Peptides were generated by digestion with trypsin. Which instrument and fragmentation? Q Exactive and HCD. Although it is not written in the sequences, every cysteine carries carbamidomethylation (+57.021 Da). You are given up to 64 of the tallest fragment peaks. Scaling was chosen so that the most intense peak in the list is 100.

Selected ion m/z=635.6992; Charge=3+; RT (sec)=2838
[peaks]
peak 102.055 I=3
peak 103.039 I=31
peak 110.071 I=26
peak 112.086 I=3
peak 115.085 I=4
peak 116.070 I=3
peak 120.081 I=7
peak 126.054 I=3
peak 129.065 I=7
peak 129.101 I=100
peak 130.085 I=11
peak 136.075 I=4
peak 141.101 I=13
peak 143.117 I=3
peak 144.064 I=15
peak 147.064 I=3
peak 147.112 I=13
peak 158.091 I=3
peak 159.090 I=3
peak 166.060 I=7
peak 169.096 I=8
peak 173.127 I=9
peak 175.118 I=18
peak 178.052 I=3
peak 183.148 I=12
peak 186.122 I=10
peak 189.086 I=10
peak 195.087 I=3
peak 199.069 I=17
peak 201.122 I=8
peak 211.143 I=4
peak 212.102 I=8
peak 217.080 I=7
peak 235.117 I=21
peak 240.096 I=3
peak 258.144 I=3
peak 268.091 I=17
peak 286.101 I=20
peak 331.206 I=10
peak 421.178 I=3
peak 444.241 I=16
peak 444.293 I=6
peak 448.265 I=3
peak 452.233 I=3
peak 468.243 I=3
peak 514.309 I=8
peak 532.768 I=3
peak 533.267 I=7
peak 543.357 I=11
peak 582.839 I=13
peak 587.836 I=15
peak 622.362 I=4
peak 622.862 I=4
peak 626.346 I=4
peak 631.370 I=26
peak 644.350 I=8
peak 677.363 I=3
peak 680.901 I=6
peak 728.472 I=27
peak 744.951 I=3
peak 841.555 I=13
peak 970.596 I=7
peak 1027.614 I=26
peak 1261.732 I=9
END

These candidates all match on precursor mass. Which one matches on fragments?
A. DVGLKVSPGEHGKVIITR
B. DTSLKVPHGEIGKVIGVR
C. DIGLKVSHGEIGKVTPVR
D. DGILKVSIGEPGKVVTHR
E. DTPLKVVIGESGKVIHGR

DTSLKVPHGEIGKVIGVR, labeled B. The matched b and y ions number 1 for A, 18 for B, 2 for C, 1 for D and 2 for E.

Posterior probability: 0.99
Labelled peaks:
  102.06 imm(E)
  110.07 imm(H)
  112.09 imm(R-NH3)
  158.09 y1-NH3
  173.13 int. SL-CO
  175.12 y1
  186.12 int. GK
  189.09 a2
  195.09 int. HG
  199.07 b2-H2O
  201.12 int. SL
  217.08 b2
  235.12 int. PH
  286.10 b3-H2O
  331.21 y3
  421.18 int. PHGE
  444.29 y4
  468.24 b9++
  514.31 y10++
  532.77 b10++
  543.36 y5
  582.84 y11++
  622.36 y12-H2O++
  622.86 y12-NH3++
  626.35 b6-H2O
  631.37 y12++
  644.35 b6
  680.90 y13++
  728.47 y7
  744.95 y14++
  841.56 y8
  970.60 y9
  1027.61 y10
  1261.73 y12